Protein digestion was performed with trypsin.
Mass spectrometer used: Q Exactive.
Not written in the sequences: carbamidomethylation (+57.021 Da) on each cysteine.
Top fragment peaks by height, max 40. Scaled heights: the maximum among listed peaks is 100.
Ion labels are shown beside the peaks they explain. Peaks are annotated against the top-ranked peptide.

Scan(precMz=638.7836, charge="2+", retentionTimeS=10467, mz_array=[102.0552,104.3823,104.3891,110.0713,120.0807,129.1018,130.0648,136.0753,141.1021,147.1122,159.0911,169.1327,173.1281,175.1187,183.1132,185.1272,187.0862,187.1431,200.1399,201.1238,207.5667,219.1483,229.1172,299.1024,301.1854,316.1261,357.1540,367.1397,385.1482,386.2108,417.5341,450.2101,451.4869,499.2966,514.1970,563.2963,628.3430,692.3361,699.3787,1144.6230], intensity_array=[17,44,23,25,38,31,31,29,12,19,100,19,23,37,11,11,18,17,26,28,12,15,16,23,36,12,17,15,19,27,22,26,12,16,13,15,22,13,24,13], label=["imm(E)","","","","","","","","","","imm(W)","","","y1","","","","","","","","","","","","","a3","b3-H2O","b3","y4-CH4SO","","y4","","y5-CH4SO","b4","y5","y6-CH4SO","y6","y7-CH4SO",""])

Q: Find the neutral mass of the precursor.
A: Take the m/z, subtract 1.00728, multiply what remains by 2, and you get 1275.553 Da.

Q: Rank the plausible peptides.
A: [Gln->pyro-Glu]-QSWEAELGAM[Oxidation]R (very strong, 99%)

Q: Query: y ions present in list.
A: y1, y4, y5 and y6.